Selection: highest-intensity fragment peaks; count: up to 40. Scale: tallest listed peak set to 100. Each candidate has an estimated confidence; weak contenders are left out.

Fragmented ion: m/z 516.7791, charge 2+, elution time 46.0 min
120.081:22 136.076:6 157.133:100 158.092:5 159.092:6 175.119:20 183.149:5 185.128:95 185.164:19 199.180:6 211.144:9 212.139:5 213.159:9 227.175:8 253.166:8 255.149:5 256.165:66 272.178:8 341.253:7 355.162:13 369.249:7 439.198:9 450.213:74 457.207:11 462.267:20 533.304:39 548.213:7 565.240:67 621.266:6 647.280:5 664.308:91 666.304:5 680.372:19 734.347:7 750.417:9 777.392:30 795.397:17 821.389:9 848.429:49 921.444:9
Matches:
- ALAIVN(deam)SGMR (0.99)
Calculated mass: 1031.5434 Da
Error: +0.3 ppm
Bonds covered: 6 of 9
Protein: Aldehyde oxidase (AOX1, Q06278)
Protein positions: 437-446
Organism: Homo sapiens
Order not shown by the fragments: A1-L2, S7-M9
Annotation: 157.13 is a2, 158.09 is y1-NH3, 175.12 is y1, 185.13 is b2, 185.16 is int. IV-CO, 213.16 is int. IV, 256.17 is b3, 341.25 is a4, 369.25 is b4, 450.21 is y4, 548.21 is y5-NH3, 565.24 is y5, 647.28 is y6-NH3, 664.31 is y6, 777.39 is y7, 848.43 is y8

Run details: Species of origin: Homo sapiens. Fragmentation by HCD.